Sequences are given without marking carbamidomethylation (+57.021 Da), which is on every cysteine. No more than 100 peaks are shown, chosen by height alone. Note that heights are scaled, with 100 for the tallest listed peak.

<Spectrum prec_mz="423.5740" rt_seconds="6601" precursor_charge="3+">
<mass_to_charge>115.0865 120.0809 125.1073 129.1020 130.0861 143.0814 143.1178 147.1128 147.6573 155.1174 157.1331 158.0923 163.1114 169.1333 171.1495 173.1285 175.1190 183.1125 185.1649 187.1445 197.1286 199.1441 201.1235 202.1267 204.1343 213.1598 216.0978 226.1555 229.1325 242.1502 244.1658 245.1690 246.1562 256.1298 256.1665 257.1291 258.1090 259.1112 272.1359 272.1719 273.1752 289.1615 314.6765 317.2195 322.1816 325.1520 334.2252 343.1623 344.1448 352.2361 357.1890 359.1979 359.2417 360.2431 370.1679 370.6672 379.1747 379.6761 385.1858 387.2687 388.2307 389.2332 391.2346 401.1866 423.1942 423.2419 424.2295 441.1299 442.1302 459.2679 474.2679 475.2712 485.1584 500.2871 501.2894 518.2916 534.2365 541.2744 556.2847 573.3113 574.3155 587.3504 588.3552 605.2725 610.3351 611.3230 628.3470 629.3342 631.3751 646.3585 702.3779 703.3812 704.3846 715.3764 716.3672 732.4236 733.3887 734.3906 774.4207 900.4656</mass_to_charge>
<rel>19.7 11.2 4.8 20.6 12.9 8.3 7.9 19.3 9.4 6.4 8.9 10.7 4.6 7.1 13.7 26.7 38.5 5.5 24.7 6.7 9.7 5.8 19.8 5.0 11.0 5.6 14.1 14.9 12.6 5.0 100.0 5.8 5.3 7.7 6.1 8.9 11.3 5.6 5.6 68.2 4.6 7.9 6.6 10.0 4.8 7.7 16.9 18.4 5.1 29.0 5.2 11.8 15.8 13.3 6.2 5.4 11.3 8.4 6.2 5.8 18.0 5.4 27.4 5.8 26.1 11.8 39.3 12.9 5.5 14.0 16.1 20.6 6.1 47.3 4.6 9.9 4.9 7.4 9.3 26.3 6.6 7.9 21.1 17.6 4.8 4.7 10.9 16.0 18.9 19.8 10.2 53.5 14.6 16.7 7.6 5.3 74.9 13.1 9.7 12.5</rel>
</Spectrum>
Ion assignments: y1 +R = 175.1190; y2 +N = 289.1615; y3 +V = 388.2307; y4 +A = 459.2679; y5 +N = 573.3113; y10 = 900.4656; b2 +VV = 199.1441; b3 +G = 256.1665; y1-NH3 = 158.0923; y2-NH3 = 272.1359; y5-NH3 = 556.2847; a2 = 171.1495; y3 isotope = 389.2332; y5 isotope = 574.3155
Peptide call: VVGIGGGGVNAVNR [90%]
Elemental formula: C53H93N19O17
Calculated monoisotopic mass: 1267.6997 Da
Mass error: +0.4 ppm
Backbone bonds with an ion: 8 of 13
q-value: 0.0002
Species: Mycobacterium tuberculosis
Precursor neutral mass: 1267.700 Da
Order not fixed by the main ion series: G5-V9
Likely also present: AADLDLAR/2 at m/z 422.73, with b2 = 143.0814; y2 = 246.1562; b3 = 258.1090; y3 = 359.2417; y4 = 474.2679; y5 = 587.3504; y6 = 702.3779

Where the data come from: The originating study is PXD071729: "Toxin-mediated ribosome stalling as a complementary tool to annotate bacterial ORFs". Organism: Mycobacterium tuberculosis H37Rv. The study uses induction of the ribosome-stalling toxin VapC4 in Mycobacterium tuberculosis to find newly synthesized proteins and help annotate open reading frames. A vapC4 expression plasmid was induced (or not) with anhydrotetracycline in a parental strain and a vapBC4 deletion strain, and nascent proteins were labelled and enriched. Protein cleavage by trypsin. Which instrument? Orbitrap Eclipse.